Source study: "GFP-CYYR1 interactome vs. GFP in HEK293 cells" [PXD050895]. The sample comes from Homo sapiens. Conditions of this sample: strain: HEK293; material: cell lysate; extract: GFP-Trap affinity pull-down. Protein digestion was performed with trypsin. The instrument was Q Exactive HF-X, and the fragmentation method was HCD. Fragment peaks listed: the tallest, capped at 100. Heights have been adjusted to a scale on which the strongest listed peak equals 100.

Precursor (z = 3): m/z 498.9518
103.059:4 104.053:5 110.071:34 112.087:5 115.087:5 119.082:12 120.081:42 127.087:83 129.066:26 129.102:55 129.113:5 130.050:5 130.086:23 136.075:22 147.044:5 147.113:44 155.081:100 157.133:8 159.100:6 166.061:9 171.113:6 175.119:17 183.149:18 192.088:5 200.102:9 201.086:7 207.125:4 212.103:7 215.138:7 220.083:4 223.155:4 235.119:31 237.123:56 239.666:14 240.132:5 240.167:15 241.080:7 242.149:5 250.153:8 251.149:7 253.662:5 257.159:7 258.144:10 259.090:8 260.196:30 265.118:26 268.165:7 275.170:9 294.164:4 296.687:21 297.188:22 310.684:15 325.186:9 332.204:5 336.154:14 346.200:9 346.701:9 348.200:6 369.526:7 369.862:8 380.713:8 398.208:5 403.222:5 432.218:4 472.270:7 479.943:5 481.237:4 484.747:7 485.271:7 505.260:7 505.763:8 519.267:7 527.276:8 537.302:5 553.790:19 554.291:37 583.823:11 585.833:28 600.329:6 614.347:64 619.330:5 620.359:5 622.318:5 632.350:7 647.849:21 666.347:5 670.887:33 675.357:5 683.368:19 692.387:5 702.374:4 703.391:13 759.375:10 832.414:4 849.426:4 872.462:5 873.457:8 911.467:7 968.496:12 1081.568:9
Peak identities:
147.11	y1
260.20	y2
537.30	y10²⁺
585.83	y11²⁺
614.35	y12²⁺
670.89	y13²⁺
479.94	y14³⁺
155.08	b2
268.17	b3
325.19	b4
692.39	b8
129.10	y1-H2O
130.09	y1-NH3
250.15	b3-H2O
675.36	b8-NH3
127.09	a2
240.17	a3
212.10	int. GPG
112.09	R-NH3 immonium
120.08	F immonium
129.11	R immonium
Suggested sequence: GPLGPGGRGPIFELK, 0.99
Modified residues: none; Formula: C69H111N19O18; Calculated monoisotopic mass: 1493.8354 Da; Error: -1.3 ppm; Explained intensity: 41%; Bonds covered: 8 of 14; From protein: Cell death regulator Aven (AVEN, Q9NQS1); Residues: 231-245; Species: Homo sapiens; Precursor neutral mass: 1493.834 Da